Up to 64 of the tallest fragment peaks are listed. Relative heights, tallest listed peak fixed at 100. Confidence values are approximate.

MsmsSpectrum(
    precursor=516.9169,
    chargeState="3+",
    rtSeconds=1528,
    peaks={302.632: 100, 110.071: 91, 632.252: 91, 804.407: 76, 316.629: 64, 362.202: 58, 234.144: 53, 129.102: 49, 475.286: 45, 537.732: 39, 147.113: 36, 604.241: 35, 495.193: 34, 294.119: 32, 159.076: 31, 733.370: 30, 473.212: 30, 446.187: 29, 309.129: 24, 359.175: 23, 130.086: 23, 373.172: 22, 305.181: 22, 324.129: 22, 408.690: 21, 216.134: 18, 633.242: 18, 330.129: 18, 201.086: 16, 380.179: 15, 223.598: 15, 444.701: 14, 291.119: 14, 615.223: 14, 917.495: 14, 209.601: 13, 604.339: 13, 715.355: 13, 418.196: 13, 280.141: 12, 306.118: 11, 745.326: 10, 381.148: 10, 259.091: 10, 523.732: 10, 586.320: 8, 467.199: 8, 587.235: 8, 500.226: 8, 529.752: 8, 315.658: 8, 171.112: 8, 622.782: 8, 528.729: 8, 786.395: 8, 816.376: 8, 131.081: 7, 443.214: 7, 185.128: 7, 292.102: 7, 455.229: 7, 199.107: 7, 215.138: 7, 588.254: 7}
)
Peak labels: 110.071 Imm-H, 129.102 y1-H2O, 130.086 y1-NH3, 147.113 y1, 159.076 a2, 171.112 internal LG, 185.128 internal LA, 201.086 internal AE, 216.134 y2-H2O, 234.144 y2, 259.091 internal EE, 305.181 y3, 306.118 b3-H2O, 309.129 internal HGN, 316.629 b6++, 324.129 b3, 330.129 internal AEE, 362.202 y4, 373.172 b7++, 381.148 b4, 408.690 b8++, 443.214 internal LAEE, 446.187 internal HGNH, 467.199 a5, 473.212 b9++, 475.286 y5, 495.193 b5, 528.729 b10-H2O++, 537.732 b10++, 586.320 y6-H2O, 615.223 b6-NH3, 622.782 b12++, 632.252 b6, 715.355 y7-H2O, 733.370 y7, 786.395 y8-H2O, 804.407 y8, 816.376 b8, 917.495 y9
Ranking:
1. DAHGNHLAEELGASK - confident, 99%
Elemental formula: C64H101N21O24; Share of listed intensity explained: 72%; Bond coverage: 12 of 14; Order not fixed by the main ion series: D1-H3

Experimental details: The sample: run type: standard. Fragmentation method: HCD. Sample: chemically synthesised peptides.